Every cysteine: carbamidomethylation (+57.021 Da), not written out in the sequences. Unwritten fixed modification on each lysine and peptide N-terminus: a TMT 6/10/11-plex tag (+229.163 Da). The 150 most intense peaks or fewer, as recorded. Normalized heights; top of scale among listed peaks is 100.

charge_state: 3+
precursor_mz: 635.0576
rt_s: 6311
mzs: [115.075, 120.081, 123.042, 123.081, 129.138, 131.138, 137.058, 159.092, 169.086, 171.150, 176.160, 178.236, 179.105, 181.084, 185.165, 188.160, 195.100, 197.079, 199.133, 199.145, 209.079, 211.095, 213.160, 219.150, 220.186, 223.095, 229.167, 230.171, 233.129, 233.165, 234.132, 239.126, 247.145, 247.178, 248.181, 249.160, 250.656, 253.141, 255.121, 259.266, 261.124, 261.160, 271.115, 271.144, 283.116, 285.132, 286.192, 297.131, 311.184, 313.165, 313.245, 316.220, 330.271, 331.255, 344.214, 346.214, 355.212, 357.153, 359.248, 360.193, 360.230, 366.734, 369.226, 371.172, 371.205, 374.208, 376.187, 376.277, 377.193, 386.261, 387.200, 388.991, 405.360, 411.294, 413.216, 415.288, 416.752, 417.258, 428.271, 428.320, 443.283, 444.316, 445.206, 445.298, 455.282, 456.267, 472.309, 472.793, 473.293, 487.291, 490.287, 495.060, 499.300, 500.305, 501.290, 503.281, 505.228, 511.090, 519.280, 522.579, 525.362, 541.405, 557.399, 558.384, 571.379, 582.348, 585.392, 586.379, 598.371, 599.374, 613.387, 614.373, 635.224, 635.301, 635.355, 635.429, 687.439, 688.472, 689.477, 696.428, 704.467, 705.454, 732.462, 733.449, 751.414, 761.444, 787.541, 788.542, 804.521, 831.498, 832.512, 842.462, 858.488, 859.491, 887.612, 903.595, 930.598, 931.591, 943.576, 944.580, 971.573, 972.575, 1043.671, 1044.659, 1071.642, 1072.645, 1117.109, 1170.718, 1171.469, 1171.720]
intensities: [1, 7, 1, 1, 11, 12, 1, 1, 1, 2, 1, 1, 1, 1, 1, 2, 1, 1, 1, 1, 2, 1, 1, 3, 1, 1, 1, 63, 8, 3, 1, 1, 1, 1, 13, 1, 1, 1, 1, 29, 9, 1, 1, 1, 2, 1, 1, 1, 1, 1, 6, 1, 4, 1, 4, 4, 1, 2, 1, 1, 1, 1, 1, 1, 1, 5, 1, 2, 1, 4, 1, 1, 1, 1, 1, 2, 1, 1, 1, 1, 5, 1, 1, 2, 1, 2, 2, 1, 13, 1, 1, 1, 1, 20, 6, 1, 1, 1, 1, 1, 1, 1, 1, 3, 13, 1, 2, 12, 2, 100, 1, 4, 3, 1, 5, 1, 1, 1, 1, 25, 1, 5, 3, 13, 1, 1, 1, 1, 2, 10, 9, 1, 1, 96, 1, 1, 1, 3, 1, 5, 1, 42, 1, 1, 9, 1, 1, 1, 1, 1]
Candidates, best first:
1. NVGVPYIVVFLN(-17.03)K, probability 75%
2. none of these, probability 25%
Measured neutral mass: 1902.151 Da
Explained peaks: 376.28: y1; 473.29: y2; 586.38: y3; 733.45: y4; 832.51: y5; 931.59: y6; 1044.66: y7; 344.21: b1; 443.28: b2; 500.31: b3; 599.37: b4; 696.43: b5; 859.49: b6; 972.58: b7; 1071.64: b8; 1170.72: b9; 359.25: y1-NH3; 455.28: y2-H2O; 456.27: y2-NH3; 582.35: b4-NH3; 842.46: b6-NH3; 316.22: a1; 415.29: a2; 472.31: a3; 571.38: a4; 831.50: a6; 944.58: a7; 171.15: int VV-CO; 185.17: int IV-CO; 199.15: int VV; 213.16: int IV; 219.15: int VF-CO; 233.13: int PY-CO; 233.17: int FL-CO; 247.15: int VF; 261.12: int PY; 261.16: int FL; 346.21: int VVF; 360.19: int VPY; 360.23: int VFL; 374.21: int PYI; 120.08: immonium F; 230.17: cleaved tag; 129.14: tag reporter; 131.14: tag reporter; 234.13: int PY-CO 13C; 1072.65: b8 13C; 1171.72: b9 13C

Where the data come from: The sample comes from Bacillus subtilis PY79. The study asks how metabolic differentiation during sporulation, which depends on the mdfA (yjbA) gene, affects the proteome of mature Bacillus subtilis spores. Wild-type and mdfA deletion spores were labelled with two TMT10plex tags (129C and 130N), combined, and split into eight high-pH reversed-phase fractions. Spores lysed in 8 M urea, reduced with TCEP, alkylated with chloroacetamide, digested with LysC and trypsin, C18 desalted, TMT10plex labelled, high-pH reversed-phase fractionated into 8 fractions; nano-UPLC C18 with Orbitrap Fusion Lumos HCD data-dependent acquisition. Experimental condition: strain: PY79; material: mature spores; extract: high pH reversed-phase peptide fraction; fraction: 8. Protease for the digest: trypsin.